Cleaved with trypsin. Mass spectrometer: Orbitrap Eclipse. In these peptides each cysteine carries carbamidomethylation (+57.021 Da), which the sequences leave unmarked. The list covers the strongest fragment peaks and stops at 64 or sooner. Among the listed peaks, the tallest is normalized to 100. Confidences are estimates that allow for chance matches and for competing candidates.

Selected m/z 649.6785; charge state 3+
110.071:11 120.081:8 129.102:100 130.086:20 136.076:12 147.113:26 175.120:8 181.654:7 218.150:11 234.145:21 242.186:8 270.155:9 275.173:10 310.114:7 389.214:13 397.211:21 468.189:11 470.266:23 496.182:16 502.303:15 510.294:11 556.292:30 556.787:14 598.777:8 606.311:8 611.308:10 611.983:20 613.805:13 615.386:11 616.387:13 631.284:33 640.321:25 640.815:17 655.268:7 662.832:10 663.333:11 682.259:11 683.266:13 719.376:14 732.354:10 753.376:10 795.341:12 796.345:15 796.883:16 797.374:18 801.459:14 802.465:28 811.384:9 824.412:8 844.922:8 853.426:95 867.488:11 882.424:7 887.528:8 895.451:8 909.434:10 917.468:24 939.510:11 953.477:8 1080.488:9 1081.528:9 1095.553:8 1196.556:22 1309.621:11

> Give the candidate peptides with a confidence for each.
IKIERPDAEAAQDIYSK
Certainty: firm, 99%
Other candidates: none

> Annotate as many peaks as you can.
[(147.113, "y1"), (234.145, "y2"), (397.211, "y3"), (510.294, "y4"), (753.376, "y6"), (824.412, "y7"), (895.451, "y8"), (1095.553, "y10"), (732.354, "y13++"), (796.883, "y14++"), (853.426, "y15++"), (917.468, "y16++"), (611.983, "y16+++"), (242.186, "b2"), (719.376, "b13++"), (129.102, "y1-H2O"), (130.086, "y1-NH3"), (844.922, "y15-NH3++"), (136.076, "imm. Y")]
Probably mixed in: ADGDHWILNGAK (2+, m/z 648.82): y2 218.150, y3 275.173, y4 389.214, b5 496.182, y6 615.386, b6 682.259, b7 795.341, y7 801.459